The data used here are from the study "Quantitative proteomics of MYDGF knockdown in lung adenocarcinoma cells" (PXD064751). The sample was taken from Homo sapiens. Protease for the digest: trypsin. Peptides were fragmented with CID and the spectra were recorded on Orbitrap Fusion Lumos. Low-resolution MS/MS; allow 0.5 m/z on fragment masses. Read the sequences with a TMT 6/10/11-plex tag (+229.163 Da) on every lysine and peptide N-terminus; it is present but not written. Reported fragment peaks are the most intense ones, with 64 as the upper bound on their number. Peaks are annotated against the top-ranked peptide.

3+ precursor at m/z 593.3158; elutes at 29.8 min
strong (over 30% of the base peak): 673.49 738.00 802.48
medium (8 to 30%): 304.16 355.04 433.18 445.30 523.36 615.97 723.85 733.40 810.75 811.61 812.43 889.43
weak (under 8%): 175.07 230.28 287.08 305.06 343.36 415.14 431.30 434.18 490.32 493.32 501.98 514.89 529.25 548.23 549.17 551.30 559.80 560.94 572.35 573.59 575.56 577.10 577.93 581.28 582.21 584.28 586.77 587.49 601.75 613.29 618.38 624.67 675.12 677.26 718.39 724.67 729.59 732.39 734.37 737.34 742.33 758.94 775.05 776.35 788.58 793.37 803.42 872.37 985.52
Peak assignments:
- 175.07: y1
- 304.16: y2
- 415.14: y3-H2O
- 433.18: y3
- 434.18: y3 isotope
- 445.30: y7(2+) or b5(2+)
- 490.32: b2
- 501.98: b6(2+)
- 523.36: y8(2+)
- 548.23: y4
- 549.17: y4 isotope
- 551.30: b7(2+)
- 615.97: b8(2+)
- 618.38: b3
- 673.49: b9(2+)
- 677.26: y5
- 718.39: y11(2+)
- 733.40: b4
- 734.37: b4 isotope
- 738.00: b10(2+)
- 776.35: y6
- 802.48: b11(2+)
- 889.43: y7 or b5
Leading candidate: LFQDRLVEDEER
Reliability: 99%
Calculated monoisotopic mass: 1776.9209 Da | Matched intensity: 70% | Bond coverage: 10 of 11 | Protein: Cytoplasmic dynein 1 heavy chain 1 (DYNC1H1, Q14204) | Protein positions: 2832-2843 | Taxon: Homo sapiens